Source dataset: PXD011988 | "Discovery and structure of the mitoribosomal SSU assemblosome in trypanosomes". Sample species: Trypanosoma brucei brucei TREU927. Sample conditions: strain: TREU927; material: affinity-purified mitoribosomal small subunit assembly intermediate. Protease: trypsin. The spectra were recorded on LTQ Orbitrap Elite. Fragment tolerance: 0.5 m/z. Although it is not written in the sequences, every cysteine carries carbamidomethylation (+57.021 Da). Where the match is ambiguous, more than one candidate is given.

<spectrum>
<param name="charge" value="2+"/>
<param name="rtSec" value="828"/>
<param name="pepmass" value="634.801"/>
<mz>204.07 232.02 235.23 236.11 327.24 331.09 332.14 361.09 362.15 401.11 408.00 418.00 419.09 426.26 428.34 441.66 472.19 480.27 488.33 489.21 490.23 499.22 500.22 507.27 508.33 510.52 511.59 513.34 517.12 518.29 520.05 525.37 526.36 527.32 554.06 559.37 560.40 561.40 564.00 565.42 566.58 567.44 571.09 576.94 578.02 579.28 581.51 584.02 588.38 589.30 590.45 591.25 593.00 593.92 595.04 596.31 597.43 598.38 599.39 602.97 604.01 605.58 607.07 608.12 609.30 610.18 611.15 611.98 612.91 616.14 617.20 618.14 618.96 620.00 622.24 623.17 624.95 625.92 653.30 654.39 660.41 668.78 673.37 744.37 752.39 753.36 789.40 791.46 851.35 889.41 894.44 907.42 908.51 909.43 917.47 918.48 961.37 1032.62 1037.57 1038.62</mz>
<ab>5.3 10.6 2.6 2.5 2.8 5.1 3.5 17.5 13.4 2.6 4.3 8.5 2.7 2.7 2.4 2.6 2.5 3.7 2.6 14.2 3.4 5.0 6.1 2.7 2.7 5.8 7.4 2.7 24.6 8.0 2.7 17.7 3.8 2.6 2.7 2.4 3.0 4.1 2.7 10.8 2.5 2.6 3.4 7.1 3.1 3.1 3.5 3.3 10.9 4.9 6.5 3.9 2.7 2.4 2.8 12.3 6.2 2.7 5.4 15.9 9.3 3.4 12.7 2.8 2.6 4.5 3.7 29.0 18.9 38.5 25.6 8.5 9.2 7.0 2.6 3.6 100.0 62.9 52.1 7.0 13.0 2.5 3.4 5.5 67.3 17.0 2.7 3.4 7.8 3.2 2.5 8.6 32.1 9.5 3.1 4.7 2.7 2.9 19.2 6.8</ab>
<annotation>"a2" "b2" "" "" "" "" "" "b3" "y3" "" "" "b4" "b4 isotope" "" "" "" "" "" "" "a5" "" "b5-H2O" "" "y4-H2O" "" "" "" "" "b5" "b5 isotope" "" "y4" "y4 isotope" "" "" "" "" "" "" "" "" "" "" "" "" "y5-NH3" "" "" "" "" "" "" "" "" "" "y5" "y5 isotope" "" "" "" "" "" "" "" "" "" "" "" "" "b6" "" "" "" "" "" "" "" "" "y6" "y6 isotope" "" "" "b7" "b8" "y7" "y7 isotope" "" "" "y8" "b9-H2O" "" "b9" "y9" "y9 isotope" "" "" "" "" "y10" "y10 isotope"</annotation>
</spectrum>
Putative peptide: CAEGVVGAYSQK
Confidence: very high, 99%
Runners-up: none close
Elemental formula: C53H85N15O19S; Backbone bonds with an ion: 8 of 11; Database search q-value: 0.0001; From protein: Uncharacterized protein (10C8.270, Q587G7); Residues: 282-293; Species: Trypanosoma brucei; Observed mass: 1267.587 Da; Order taken from the database: C1-A2, S10-K12